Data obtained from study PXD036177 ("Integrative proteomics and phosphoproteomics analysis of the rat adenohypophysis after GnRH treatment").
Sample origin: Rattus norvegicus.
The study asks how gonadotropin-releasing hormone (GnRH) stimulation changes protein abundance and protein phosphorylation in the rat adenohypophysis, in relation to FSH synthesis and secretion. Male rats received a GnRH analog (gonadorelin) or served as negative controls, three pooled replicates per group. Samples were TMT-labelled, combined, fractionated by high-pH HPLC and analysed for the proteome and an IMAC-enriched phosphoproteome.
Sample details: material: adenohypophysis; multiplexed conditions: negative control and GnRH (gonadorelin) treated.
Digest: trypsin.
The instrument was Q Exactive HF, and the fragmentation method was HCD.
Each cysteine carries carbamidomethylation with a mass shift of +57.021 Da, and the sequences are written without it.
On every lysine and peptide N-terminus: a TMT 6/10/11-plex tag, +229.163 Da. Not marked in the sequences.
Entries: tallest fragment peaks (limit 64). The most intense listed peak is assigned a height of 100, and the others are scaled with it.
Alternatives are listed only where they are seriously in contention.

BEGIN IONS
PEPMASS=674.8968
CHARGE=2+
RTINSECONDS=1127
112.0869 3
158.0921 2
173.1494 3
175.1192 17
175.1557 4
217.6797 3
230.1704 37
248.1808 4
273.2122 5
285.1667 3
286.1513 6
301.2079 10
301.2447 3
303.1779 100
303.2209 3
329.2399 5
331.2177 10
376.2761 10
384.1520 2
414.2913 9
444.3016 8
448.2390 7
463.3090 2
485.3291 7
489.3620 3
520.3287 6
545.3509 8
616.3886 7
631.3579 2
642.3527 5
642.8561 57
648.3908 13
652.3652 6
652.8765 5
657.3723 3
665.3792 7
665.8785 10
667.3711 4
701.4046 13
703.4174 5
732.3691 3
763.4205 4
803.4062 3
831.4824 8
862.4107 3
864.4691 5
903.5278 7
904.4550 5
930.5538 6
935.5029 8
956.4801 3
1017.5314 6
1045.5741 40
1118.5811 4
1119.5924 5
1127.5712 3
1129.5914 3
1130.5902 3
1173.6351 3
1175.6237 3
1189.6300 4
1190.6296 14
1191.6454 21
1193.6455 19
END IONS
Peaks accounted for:
376.28 y1
463.31 y2
520.33 y3
648.39 y4
763.42 y5
864.47 y6
935.50 y7
301.21 b1
414.29 b2
485.33 b3
701.40 b5
631.36 y4-17
273.21 a1
230.17 whole tag
First choice: ALATDQGSK
Match probability: 0.99
PTMs: only the fixed ones
Molecular formula: C52[13C]8H103N13[15N]2O19
Theoretical neutral mass: 1347.7764 Da
Matched intensity: 22%
Cleavages seen: 8 of 8
From protein: Ragulator complex protein LAMTOR3 (Lamtor3, Q5U204)
Residues: 54-62
Neutral mass: 1347.779 Da